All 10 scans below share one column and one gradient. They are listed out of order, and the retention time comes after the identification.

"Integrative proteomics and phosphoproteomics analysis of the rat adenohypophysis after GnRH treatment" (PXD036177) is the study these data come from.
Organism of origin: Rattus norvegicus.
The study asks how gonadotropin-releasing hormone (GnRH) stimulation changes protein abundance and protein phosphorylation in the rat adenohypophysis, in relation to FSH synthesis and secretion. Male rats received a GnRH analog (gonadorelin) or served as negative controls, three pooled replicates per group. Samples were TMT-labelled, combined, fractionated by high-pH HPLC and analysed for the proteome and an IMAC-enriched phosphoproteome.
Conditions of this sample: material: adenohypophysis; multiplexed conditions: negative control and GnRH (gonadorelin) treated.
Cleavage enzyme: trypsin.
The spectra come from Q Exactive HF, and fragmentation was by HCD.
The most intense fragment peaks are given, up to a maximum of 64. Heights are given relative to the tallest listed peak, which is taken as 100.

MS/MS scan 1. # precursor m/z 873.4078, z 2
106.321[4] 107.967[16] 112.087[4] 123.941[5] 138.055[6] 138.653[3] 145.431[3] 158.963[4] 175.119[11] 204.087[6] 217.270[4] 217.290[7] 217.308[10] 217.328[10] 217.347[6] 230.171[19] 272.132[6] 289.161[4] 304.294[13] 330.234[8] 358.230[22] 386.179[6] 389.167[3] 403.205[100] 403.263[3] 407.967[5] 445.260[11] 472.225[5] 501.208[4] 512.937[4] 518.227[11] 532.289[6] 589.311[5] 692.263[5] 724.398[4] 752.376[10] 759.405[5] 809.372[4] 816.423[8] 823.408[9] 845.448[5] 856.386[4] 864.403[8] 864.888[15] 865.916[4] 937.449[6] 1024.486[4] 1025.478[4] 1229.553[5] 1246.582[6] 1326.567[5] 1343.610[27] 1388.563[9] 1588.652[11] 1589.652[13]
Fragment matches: 112.087 R-17 immonium, 175.119 y(1), 230.171 intact tag, 272.132 y(2)-17, 289.161 y(2), 330.234 a(1), 358.230 b(1), 386.179 y(3)-17, 403.205 y(3), 445.260 b(2), 501.208 y(4)-17, 518.227 y(4), 532.289 b(3), 589.311 b(4), 752.376 b(5), 823.408 b(6), 864.403 p-18(2+), 864.888 p-17(2+), 937.449 b(7), 1024.486 b(8), 1326.567 b(11)-17, 1343.610 b(11), 1388.563 y(13)
Rank 1: (+229.16)-QSSGYANSGFN(+0.98)NNR
Estimated confidence: 0.99
Elution time: 17.5 minutes

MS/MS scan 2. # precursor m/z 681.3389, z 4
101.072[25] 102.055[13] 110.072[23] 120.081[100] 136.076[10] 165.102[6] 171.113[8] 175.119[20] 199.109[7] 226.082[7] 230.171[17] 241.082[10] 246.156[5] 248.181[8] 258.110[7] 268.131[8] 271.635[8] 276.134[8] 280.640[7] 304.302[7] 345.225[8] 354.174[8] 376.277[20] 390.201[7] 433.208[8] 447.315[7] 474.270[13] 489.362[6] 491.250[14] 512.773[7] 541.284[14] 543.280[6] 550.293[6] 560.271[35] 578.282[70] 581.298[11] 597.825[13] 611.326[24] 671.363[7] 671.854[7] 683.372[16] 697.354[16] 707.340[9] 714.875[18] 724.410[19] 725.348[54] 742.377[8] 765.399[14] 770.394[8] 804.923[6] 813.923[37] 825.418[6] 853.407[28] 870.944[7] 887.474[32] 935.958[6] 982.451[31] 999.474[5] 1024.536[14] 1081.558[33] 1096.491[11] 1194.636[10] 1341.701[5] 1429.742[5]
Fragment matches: 101.072 Q immonium, 102.055 E immonium, 110.072 H immonium, 120.081 F immonium, 136.076 Y immonium, 171.113 int. LG, 175.119 y(1), 199.109 int. PT, 230.171 intact tag, 246.156 y(2), 258.110 int. QE, 276.134 int. FQ, 345.225 y(3), 390.201 b(1), 433.208 int. PTSF, 474.270 y(4), 491.250 b(2), 512.773 y(8)(2+), 541.284 y(9)(2+), 550.293 a(3), 560.271 b(3)-18, 578.282 b(3), 597.825 y(10)(2+), 611.326 y(5), 671.363 y(11)(2+), 697.354 a(4), 707.340 b(4)-18, 714.875 y(12)(2+), 724.410 y(6), 725.348 b(4), 765.399 y(13)(2+), 804.923 y(14)-18(2+), 813.923 y(14)(2+), 825.418 a(5), 853.407 b(5), 870.944 y(15)(2+), 887.474 y(7), 982.451 b(6), 1024.536 y(8), 1081.558 y(9), 1096.491 b(7), 1194.636 y(10), 1341.701 y(11)
Rank 1: (+229.16)-C(+57.02)TSFQENPTSFLGHYLHEVAR
Estimated confidence: 0.99
Elution time: 47.2 minutes

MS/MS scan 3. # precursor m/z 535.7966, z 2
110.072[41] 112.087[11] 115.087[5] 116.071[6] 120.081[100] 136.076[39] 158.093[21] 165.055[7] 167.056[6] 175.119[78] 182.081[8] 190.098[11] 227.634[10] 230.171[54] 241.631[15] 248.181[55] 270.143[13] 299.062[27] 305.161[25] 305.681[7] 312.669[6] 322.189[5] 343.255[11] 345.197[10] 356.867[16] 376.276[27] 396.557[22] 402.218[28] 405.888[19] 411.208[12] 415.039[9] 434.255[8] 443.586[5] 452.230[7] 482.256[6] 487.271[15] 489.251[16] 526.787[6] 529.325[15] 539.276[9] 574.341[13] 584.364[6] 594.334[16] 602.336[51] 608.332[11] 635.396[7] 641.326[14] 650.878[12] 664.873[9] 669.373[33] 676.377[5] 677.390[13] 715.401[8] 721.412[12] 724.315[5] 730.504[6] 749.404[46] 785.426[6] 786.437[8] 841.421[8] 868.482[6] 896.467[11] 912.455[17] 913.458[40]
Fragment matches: 112.087 R-17 immonium, 120.081 F immonium, 158.093 y(1)-17, 175.119 y(1), 230.171 intact tag, 305.161 y(2)-17, 322.189 y(2), 402.218 b(2), 452.230 y(3)-17, 489.251 b(3), 526.787 p-18(2+), 574.341 a(4), 602.336 b(4), 669.373 y(5), 721.412 a(5), 749.404 b(5), 868.482 a(6), 896.467 b(6)
Rank 1: (+229.16)-GN(+0.98)SLFFR
Estimated confidence: 0.95
Elution time: 39.4 minutes

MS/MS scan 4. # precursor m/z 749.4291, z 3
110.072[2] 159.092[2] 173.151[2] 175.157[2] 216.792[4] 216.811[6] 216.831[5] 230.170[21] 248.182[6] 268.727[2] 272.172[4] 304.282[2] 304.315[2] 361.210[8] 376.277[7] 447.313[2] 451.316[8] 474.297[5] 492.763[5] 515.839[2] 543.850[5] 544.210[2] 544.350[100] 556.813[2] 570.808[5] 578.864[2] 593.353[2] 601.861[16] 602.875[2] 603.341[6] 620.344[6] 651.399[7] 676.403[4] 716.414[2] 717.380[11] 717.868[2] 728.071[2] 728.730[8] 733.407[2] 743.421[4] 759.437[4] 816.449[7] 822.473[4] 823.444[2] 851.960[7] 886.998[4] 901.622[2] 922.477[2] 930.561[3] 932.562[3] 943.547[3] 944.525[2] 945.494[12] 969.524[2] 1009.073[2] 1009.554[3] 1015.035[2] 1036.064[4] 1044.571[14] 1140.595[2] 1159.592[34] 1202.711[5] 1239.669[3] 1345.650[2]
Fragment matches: 230.170 intact tag, 361.210 b(1), 376.277 y(1), 447.313 y(2), 451.316 y(4)(2+), 474.297 b(2), 515.839 y(5)(2+), 544.350 y(6)(2+), 593.353 y(7)-17(2+), 601.861 y(7)(2+), 603.341 b(3), 651.399 y(8)(2+), 717.380 b(4), 743.421 p-18(3+), 816.449 b(5), 822.473 y(11)(2+), 851.960 b(11)(2+), 886.998 y(12)(2+), 901.622 y(4), 943.547 y(13)(2+), 945.494 b(6), 1044.571 b(7), 1159.592 b(8), 1202.711 y(7), 1345.650 b(10)
Rank 1: (+229.16)-MLENVEVN(+0.98)GEK(+229.16)PAK(+229.16)
Estimated confidence: 0.99
Elution time: 36.3 minutes

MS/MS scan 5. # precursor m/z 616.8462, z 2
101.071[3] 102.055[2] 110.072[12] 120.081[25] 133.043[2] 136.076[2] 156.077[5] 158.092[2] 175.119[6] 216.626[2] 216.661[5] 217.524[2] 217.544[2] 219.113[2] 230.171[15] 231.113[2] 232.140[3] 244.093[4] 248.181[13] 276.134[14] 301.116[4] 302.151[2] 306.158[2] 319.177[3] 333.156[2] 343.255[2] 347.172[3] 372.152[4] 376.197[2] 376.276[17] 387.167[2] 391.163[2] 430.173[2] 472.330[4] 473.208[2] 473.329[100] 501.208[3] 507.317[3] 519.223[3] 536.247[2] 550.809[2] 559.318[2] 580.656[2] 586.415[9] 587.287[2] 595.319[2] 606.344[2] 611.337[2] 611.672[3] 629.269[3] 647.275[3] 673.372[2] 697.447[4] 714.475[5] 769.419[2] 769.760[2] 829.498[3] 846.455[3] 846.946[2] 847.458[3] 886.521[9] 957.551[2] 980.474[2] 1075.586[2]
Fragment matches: 101.071 a(2), 120.081 F immonium, 219.113 int. FA, 230.171 intact tag, 244.093 int. DQ, 276.134 b(3), 301.116 int. GDQ, 319.177 a(4), 333.156 int. GFAG, 347.172 b(4), 372.152 int. AGDQ, 376.276 y(1), 391.163 int. FAGD, 473.329 y(2), 501.208 b(6)-18, 519.223 b(6), 586.415 y(3), 629.269 b(7)-18, 647.275 b(7), 697.447 y(4)-17, 714.475 y(4), 829.498 y(5), 886.521 y(6), 957.551 y(7)
Rank 1: AGFAGDQIPK(+229.16)
Estimated confidence: 0.99
Elution time: 28.1 minutes

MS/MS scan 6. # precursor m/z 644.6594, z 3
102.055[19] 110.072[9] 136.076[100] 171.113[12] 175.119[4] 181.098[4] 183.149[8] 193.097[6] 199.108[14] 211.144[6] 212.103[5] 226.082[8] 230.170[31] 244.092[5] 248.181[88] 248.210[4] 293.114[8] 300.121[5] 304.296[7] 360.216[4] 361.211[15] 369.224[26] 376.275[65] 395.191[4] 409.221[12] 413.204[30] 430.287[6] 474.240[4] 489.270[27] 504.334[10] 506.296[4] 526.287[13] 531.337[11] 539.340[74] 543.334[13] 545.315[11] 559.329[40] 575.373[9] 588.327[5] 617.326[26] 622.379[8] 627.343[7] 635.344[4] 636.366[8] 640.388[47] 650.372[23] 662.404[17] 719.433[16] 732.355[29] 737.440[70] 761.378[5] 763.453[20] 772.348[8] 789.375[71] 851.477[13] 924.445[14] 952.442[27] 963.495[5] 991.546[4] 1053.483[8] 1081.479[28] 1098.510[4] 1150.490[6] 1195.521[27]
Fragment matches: 102.055 E immonium, 136.076 Y immonium, 171.113 int. PT-28, 181.098 int. PT-18, 199.108 int. PT, 212.103 int. NP, 230.170 intact tag, 244.092 int. QN(+0.98), 293.114 int. YE, 360.216 y(4)-18(2+), 361.211 b(1), 369.224 y(4)(2+), 376.275 y(1), 489.270 b(2), 539.340 y(2), 617.326 b(3), 622.379 y(3)-18, 640.388 y(3), 719.433 y(4)-18, 732.355 b(4), 737.440 y(4), 761.378 a(5), 772.348 b(5)-17, 789.375 b(5), 851.477 y(5), 924.445 a(6), 952.442 b(6), 963.495 y(6)-17, 1053.483 a(7), 1081.479 b(7), 1195.521 b(8)
Rank 1: (+229.16)-MQQN(+0.98)GYENPTYK(+229.16)
Estimated confidence: 0.99
Elution time: 27.7 minutes

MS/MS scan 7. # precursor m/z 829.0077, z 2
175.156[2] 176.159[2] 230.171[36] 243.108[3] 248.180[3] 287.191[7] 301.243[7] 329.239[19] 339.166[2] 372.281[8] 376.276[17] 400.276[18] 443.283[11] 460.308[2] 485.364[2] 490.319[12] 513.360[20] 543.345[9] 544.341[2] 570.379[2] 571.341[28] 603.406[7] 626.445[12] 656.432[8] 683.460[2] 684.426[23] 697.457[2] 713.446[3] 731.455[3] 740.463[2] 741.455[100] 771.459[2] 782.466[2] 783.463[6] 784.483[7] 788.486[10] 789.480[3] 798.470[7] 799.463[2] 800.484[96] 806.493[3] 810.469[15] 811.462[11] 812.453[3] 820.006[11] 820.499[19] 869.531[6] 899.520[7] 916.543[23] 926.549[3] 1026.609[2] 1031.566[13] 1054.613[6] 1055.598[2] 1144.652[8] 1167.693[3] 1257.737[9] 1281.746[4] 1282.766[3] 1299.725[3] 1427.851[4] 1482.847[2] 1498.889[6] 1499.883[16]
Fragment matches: 230.171 intact tag, 287.191 b(1), 372.281 a(2), 376.276 y(1), 400.276 b(2), 485.364 a(3), 490.319 y(2), 513.360 b(3), 603.406 y(3), 626.445 b(4), 713.446 y(4)-18, 731.455 y(4), 771.459 y(5)-17, 788.486 y(5), 820.006 p-18(2+), 820.499 p-17(2+), 869.531 b(6), 899.520 y(6)-17, 916.543 y(6), 926.549 b(7), 1026.609 a(8), 1031.566 y(7), 1054.613 b(8), 1144.652 y(8), 1167.693 b(9), 1257.737 y(9), 1281.746 b(10)
Rank 1: (+229.16)-GILLDQGQLNK(+229.16)
Estimated confidence: 0.99
Elution time: 42.2 minutes

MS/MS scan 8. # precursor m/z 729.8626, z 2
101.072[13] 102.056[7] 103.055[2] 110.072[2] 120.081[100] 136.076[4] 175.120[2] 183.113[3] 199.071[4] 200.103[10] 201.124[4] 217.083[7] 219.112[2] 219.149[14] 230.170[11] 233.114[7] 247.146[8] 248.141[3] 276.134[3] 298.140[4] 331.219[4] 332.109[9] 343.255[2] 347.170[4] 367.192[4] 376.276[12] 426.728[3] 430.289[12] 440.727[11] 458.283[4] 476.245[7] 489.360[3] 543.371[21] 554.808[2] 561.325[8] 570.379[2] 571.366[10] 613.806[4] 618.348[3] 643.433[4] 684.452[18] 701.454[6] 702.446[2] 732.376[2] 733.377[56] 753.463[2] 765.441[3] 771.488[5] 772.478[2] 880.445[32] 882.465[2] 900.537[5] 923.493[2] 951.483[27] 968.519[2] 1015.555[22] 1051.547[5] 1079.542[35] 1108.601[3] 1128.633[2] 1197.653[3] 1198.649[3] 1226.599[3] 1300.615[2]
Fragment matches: 101.072 Q immonium, 120.081 F immonium, 200.103 int. AQ, 219.112 int. FA, 219.149 int. FV-28, 230.170 intact tag, 233.114 y(2), 247.146 int. FV, 248.141 int. QF-28, 276.134 int. QF, 331.219 b(1), 347.170 int. FAQ, 430.289 b(2), 561.325 b(3), 618.348 b(4), 733.377 b(5), 880.445 b(6), 923.493 a(7), 951.483 b(7), 1051.547 a(8), 1079.542 b(8), 1226.599 b(9)
Rank 1: (+229.16)-TVMGDFAQFVD
Estimated confidence: 0.99
Elution time: 51.5 minutes

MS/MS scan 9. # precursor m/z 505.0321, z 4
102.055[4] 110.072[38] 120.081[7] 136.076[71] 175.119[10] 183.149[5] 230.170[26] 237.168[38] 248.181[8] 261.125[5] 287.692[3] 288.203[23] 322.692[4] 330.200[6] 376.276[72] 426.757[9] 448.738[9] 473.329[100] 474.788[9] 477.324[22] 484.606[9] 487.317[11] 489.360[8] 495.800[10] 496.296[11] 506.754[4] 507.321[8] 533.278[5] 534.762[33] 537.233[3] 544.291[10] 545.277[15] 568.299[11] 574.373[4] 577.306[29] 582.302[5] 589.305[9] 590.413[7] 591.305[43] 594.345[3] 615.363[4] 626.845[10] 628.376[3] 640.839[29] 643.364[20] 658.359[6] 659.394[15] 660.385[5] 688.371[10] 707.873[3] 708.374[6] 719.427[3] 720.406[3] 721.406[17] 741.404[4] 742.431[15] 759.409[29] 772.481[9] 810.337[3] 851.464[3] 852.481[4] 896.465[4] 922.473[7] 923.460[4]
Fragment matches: 102.055 E immonium, 110.072 H immonium, 136.076 Y immonium, 230.170 intact tag, 237.168 y(2)(2+), 287.692 y(3)(2+), 376.276 y(1), 448.738 b(6)(2+), 473.329 y(2), 534.762 b(8)(2+), 545.277 b(3), 574.373 y(3), 582.302 b(9)-18(2+), 591.305 b(9)(2+), 640.839 b(10)(2+), 658.359 b(4), 719.427 y(4)-18, 741.404 b(5)-18, 759.409 b(5), 896.465 b(6)
Rank 1: (+229.16)-AEDITHN(+0.98)GIVYTPK(+229.16)
Estimated confidence: 0.95
Elution time: 34.9 minutes

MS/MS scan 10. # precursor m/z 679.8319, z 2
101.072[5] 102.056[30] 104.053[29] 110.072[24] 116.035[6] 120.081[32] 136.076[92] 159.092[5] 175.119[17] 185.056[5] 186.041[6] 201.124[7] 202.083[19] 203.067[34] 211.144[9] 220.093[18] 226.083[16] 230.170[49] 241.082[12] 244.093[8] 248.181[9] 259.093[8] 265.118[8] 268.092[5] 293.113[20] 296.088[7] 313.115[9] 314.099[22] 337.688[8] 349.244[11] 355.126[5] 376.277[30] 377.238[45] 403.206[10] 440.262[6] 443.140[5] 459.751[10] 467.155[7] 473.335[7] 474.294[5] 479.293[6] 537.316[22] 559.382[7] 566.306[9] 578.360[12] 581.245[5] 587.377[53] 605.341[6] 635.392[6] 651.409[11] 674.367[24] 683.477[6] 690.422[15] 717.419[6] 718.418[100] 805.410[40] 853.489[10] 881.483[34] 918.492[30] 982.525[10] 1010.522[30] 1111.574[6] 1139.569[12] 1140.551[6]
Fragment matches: 102.056 E immonium, 104.053 M immonium, 120.081 F immonium, 136.076 Y immonium, 202.083 y(2)-18, 203.067 y(2)-17, 211.144 int. PL, 220.093 y(2), 226.083 int. EN-18, 230.170 intact tag, 241.082 int. EE-18, 244.093 int. EN, 259.093 int. EE, 265.118 int. YE-28, 293.113 int. YE, 349.244 a(1), 377.238 b(1), 474.294 b(2), 559.382 a(3), 587.377 b(3), 690.422 a(4), 718.418 b(4), 853.489 a(5), 881.483 b(5), 982.525 a(6), 1010.522 b(6), 1111.574 a(7), 1139.569 b(7)
Rank 1: (+229.16)-FPLMYEENS
Estimated confidence: 0.99
Elution time: 49.1 minutes